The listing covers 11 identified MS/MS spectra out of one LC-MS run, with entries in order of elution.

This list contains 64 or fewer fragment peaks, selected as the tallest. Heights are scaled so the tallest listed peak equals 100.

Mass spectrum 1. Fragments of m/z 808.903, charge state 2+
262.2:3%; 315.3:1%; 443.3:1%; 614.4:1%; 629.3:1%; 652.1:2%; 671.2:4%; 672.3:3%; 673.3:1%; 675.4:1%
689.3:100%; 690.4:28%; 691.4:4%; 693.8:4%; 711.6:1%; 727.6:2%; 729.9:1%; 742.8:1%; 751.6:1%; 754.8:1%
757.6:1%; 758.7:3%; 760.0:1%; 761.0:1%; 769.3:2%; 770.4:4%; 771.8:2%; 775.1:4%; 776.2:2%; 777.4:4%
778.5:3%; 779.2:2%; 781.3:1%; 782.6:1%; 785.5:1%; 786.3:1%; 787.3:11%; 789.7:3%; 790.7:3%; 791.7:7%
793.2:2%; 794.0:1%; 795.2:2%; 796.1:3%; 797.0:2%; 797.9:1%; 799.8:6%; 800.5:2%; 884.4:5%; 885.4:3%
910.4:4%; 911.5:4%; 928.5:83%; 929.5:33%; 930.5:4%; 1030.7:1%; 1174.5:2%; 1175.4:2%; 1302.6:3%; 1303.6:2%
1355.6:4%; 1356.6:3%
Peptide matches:
1. TGRKPTATDPNSESR, high, 90%
Assignments:
689.3	y6
928.5	b9
929.5	b9 M+1
690.4	y6 M+1
787.3	y7-NH3
799.8	precursor-H2O++
911.5	b9-NH3
1355.6	b13
910.4	b9-H2O
671.2	y6-H2O
262.2	y2
1356.6	b13 M+1
1302.6	y12
1174.5	y11
1303.6	y12 M+1
1175.4	y11 M+1

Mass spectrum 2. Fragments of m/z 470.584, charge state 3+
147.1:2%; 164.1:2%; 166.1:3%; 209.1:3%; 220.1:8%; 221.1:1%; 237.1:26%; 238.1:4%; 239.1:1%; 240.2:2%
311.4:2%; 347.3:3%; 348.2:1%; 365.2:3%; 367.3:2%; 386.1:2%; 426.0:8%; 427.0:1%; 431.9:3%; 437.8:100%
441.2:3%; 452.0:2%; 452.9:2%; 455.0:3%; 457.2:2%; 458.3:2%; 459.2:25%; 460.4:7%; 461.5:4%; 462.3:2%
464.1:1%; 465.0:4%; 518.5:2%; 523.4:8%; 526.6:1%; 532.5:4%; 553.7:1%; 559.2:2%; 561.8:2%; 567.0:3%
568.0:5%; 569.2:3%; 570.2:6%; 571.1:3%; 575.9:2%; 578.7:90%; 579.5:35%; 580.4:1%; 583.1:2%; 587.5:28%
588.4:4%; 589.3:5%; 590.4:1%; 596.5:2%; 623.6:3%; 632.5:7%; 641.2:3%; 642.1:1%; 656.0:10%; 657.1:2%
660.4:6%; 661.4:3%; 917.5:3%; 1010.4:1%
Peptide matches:
1. VHQKEQAEIAEK, very high, 99%
Assignments:
437.8	y11+++
578.7	y10-H2O++ or y10-NH3++
587.5	y10++
237.1	b2
459.2	y8++
656.0	y11++
523.4	y9++ or b9-H2O++
220.1	b2-NH3
632.5	b11++
660.4	y6
568.0	b10++
589.3	y5
532.5	b9++
917.5	y8
365.2	b3
347.3	y3
209.1	a2
661.4	y6 M+1
147.1	y1
590.4	y5 M+1

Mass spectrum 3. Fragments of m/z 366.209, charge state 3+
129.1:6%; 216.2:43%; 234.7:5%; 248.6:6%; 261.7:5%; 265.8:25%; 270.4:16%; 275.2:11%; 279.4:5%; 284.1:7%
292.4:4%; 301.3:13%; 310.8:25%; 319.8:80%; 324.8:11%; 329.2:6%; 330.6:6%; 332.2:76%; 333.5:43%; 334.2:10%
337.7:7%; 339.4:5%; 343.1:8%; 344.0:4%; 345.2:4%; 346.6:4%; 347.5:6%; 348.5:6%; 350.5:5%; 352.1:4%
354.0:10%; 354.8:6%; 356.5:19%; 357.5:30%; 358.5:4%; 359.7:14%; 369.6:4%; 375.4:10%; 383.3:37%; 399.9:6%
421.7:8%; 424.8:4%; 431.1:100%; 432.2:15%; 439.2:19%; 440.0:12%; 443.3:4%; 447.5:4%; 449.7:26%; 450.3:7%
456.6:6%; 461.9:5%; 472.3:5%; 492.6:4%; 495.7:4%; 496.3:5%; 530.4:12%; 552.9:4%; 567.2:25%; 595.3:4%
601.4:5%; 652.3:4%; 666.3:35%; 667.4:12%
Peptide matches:
1. SSHAIAVVGQK, very high, 99%
Assignments:
431.1	y4
332.2	y3
216.2	y4++
333.5	b7++
383.3	b8++ or b4
666.3	b7
357.5	y7++
567.2	b6
265.8	y5++
432.2	y4 M+1
301.3	y6++
530.4	y5
667.4	b7 M+1
275.2	y2
324.8	b7-H2O++
601.4	y6
461.9	y9++

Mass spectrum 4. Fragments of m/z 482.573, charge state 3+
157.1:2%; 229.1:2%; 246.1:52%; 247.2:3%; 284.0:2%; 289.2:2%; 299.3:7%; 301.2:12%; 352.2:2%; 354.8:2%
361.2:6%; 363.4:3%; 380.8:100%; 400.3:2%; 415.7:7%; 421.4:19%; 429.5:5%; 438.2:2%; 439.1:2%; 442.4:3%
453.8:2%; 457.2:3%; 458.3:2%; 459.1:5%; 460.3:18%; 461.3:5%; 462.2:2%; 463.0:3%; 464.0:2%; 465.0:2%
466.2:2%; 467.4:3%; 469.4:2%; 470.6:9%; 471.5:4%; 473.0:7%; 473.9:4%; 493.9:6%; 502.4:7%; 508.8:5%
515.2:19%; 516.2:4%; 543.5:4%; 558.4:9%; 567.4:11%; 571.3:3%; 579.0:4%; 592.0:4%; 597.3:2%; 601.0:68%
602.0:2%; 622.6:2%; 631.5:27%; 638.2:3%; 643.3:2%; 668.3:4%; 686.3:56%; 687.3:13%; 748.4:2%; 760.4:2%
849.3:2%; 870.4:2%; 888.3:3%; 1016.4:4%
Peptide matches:
1. ALKEEDYHVDAR, very high, 99%
Assignments:
380.8	y6++
601.0	b10++
686.3	b6
246.1	y2
631.5	y10++
421.4	y10+++
460.3	y4
687.3	b6 M+1
567.4	y9++
558.4	y9-H2O++
299.3	y5++
361.2	y3
461.3	y4 M+1
668.3	b6-H2O
543.5	b9++
442.4	b4
571.3	b5
438.2	y7++
760.4	y6

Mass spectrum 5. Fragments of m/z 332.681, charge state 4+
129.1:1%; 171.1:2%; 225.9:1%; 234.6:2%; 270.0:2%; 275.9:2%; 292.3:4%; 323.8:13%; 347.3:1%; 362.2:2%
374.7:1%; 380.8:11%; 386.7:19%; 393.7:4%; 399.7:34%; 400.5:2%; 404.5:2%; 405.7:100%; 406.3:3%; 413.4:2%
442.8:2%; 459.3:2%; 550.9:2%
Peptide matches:
1. LGGFKIEDHSPK, very high, 99%
Assignments:
405.7	y11+++
399.7	y11-H2O+++
386.7	y10+++
380.8	y10-H2O+++
292.3	y5++
275.9	y7+++
413.4	y7++
171.1	b2
234.6	y4++

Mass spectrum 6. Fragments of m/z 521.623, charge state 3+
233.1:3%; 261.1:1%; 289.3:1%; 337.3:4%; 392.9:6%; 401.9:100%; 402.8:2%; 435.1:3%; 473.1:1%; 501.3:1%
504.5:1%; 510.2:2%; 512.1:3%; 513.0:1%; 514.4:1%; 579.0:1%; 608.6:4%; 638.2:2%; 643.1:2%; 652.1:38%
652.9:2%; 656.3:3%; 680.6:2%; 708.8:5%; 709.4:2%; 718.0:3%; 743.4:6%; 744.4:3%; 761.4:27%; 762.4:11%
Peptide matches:
1. FLSGLKDERVEAAK, high, 90%
Assignments:
401.9	y7++
652.1	y12++
761.4	b7
762.4	b7 M+1
392.9	y7-H2O++
743.4	b7-H2O
337.3	y6++
608.6	y11++
233.1	a2
656.3	y6-NH3
435.1	y12+++
638.2	b11++

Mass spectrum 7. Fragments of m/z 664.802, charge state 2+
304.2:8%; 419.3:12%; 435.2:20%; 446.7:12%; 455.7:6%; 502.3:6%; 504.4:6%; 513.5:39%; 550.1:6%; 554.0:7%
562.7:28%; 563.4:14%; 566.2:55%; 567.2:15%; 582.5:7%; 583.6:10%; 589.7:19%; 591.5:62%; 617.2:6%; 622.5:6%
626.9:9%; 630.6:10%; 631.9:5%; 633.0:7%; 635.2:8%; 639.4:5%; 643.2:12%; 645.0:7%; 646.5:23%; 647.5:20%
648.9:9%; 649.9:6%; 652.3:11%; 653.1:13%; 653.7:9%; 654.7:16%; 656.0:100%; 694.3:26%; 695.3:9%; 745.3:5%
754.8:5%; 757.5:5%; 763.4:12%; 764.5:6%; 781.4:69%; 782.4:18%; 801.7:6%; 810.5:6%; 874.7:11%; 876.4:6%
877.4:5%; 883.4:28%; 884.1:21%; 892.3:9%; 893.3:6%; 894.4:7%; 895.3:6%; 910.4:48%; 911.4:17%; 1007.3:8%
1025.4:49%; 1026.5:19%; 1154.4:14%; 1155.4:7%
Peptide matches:
1. FGVDESKMMER, very high, 99%
Assignments:
656.0	precursor-H2O++
781.4	y6
591.5	y10++
566.2	y4
1025.4	y8
910.4	y7
513.5	y8++ or b9++
562.7	y9++
694.3	y5
435.2	y3
1026.5	y8 M+1
782.4	y6 M+1
911.4	y7 M+1
567.2	y4 M+1
1154.4	b10
446.7	y7-H2O++
419.3	b4
763.4	b7
695.3	y5 M+1
304.2	y2 or b3
635.2	b6
1155.4	b10 M+1
894.4	b8
617.2	b6-H2O
876.4	b8-H2O
455.7	y7++
764.5	b7 M+1
745.3	b7-H2O

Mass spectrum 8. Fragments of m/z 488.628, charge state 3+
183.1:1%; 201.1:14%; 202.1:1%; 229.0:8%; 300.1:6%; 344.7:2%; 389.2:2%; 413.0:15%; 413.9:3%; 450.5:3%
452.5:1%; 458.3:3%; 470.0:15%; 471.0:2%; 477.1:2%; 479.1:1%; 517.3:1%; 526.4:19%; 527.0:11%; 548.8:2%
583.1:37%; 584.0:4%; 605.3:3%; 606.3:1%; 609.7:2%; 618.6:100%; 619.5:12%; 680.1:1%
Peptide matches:
1. DLALILHGSQLKR, high, 90%
Assignments:
618.6	y11++
583.1	y10++
526.4	b5 or y9++
470.0	y8++
201.1	a2
229.0	b2
300.1	b3
450.5	y12+++

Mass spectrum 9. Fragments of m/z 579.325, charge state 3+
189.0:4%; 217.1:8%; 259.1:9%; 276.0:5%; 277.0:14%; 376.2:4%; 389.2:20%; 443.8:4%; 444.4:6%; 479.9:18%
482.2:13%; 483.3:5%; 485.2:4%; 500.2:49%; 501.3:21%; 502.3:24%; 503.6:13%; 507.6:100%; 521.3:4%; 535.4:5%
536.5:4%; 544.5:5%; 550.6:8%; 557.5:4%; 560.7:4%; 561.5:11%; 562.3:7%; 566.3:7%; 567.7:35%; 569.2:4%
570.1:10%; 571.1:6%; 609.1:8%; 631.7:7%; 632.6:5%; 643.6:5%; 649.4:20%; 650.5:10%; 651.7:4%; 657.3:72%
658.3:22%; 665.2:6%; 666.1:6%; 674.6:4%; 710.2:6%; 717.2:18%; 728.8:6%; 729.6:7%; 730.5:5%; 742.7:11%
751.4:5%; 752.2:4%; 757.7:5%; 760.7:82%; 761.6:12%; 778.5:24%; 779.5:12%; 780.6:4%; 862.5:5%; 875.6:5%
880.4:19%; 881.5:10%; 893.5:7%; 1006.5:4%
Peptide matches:
1. SESGLKKLDEFLLTR, very high, 99%
Assignments:
507.6	y13+++
760.7	y13++
567.7	y9++
502.3	y4
778.5	y6
649.4	y5
389.2	y3
479.9	b9++
717.2	y12++
779.5	y6 M+1
650.5	y5 M+1
259.1	y2-NH3
217.1	b2
550.6	y14+++
893.5	y7
189.0	a2
1006.5	y8
674.6	b12++

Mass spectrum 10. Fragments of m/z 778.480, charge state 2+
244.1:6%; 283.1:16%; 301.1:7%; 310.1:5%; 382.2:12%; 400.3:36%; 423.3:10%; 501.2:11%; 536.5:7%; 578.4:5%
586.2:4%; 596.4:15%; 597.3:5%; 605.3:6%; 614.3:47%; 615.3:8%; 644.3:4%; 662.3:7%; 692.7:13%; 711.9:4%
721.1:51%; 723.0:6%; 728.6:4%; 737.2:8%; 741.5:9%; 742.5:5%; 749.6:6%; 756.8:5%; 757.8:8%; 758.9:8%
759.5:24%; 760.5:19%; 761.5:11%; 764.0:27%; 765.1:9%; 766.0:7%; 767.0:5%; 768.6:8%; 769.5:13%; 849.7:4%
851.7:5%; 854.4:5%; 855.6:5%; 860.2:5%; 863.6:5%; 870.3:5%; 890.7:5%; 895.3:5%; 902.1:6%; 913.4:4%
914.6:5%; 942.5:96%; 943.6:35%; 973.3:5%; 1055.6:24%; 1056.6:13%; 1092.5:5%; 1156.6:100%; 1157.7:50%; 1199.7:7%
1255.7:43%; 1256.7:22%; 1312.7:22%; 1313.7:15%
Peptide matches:
1. DGKVTLYPVILLPK, very high, 99%
Assignments:
1156.6	y10
942.5	y8
721.1	y13++
1157.7	y10 M+1
614.3	b6
1255.7	y11
400.3	b4
943.6	y8 M+1
759.5	b7-H2O
1055.6	y9
1312.7	b12
1256.7	y11 M+1
283.1	b3-H2O
1313.7	b12 M+1
596.4	b6-H2O
692.7	y12++
1056.6	y9 M+1
769.5	precursor-H2O++
382.2	b4-H2O
501.2	b5
615.3	b6 M+1
301.1	b3
1199.7	b11
244.1	y2
973.3	b9
586.2	a6

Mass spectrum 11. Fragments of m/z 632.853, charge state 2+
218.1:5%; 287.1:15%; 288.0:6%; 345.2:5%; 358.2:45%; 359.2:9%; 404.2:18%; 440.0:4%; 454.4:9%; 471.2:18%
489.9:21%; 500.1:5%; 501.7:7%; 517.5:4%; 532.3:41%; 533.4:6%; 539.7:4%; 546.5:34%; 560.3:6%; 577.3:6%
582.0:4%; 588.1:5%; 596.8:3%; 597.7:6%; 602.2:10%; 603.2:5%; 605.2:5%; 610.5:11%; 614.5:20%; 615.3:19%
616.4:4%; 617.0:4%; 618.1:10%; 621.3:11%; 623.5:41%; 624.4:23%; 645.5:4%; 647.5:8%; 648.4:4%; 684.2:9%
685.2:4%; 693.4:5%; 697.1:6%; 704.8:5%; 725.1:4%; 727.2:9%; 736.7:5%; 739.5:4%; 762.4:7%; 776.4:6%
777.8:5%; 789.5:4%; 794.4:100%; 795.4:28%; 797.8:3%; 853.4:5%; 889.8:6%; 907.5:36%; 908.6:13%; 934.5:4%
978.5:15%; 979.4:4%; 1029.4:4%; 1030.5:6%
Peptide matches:
1. [Acetyl]-MLAIFDKSVAK, very high, 99%
Assignments:
794.4	y7
358.2	b3
532.3	y5
623.5	precursor-H2O++
907.5	y8
546.5	y10++
795.4	y7 M+1
489.9	y9++
404.2	y4
471.2	b4
978.5	y9
287.1	b2
908.6	y8 M+1
454.4	y8++
359.2	b3 M+1
647.5	y6
533.4	y5 M+1
776.4	y7-H2O
1030.5	b9-NH3
218.1	y2
979.4	y9 M+1
648.4	y6 M+1

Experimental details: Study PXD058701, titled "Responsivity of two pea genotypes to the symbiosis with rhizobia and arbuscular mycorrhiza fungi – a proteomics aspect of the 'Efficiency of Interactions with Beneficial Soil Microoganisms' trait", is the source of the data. The biological source of the sample is Lathyrus oleraceus. The study compares root proteome responses of a highly symbiotically responsive pea genotype (k-8274) and a low-responsive genotype (k-3358) grown in non-sterile soil. Plants were left uninoculated, given mineral nitrogen, inoculated with rhizobia, or co-inoculated with rhizobia and arbuscular mycorrhizal fungi, and roots were harvested after four weeks. This deposit holds only a subset of runs (control and rhizobia plus AMF). Conditions of this sample: strain: k-8274 (cv. Vendevil, highly responsive); material: root; treatment: Rhizobium leguminosarum bv. viciae RCAM 1026 + arbuscular mycorrhizal fungi; time: 4 weeks growth; medium: non-sterile soil. The sample was digested using trypsin. For these measurements the instrument was LTQ Orbitrap and fragmentation was done by CID. Fragment masses are of low resolution, good to about 0.5 m/z.